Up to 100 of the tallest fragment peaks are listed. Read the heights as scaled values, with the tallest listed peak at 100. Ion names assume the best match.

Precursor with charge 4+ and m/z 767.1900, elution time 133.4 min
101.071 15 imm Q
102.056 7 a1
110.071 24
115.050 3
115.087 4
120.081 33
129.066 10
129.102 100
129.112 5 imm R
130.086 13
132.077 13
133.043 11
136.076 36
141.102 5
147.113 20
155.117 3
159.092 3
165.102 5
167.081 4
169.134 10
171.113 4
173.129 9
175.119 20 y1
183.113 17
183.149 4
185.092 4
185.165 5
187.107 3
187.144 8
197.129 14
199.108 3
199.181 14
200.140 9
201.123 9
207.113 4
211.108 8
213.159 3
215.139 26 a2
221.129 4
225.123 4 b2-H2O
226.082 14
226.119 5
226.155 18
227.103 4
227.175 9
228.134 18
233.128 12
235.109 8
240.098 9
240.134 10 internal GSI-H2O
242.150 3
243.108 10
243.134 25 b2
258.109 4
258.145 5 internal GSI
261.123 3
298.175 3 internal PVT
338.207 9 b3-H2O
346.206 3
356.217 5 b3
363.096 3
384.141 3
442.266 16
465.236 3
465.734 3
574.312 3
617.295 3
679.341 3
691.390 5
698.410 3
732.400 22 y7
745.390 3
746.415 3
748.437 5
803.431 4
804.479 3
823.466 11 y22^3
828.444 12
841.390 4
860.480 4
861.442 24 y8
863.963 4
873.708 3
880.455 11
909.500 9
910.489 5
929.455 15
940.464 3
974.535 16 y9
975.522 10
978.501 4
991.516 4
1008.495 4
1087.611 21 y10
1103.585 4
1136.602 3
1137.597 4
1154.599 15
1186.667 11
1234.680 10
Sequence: ELLLQPVTISRNEKEKVLIEGSINSVR selected as M+1 (prob. 90%)
Modified residues: none | Calculated mass: 3063.7292 Da | Intensity explained: 24% | Bonds covered: 8 of 26 | Source protein: Actin-related protein 2/3 complex subunit 4 (ARPC4, P59998) | Position in protein: 45-71 | Protein's organism: Homo sapiens | Precursor neutral mass: 3064.731 Da (M+1 peak)

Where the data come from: The sample was prepared from Homo sapiens. Sample conditions: material: primary fibroblasts; treatment: untreated control; extract: nuclear protein fraction; method: LC-MS/MS Q Exactive, data-dependent, label-free. The sample was digested using trypsin. The experiment used HCD for fragmentation.